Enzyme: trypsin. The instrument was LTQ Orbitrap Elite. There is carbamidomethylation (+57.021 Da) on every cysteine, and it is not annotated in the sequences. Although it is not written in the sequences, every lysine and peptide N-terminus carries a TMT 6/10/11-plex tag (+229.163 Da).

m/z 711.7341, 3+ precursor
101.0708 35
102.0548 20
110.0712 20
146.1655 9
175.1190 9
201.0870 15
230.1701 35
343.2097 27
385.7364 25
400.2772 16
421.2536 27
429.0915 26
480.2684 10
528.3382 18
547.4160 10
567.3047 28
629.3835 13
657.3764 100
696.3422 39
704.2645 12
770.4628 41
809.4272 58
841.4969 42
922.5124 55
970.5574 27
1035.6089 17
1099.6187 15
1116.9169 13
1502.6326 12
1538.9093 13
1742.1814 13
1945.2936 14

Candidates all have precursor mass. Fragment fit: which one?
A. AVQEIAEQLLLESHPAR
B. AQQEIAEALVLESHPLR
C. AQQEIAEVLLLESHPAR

A = AVQEIAEQLLLESHPAR.

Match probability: 0.99
Explained peaks: b4 = 657.3764, y7 = 809.4272, y8 = 922.5124, b6 = 841.4969, b5 = 770.4628, y6 = 696.3422, Q immonium = 101.0708, cleaved tag = 230.1701, y5 = 567.3047, y3 = 343.2097, E immonium = 102.0548, H immonium = 110.0712, b3 = 528.3382, y9 = 1035.6089, b2 = 400.2772, AE internal = 201.0870, a4 = 629.3835, y4 = 480.2684, y1 = 175.1190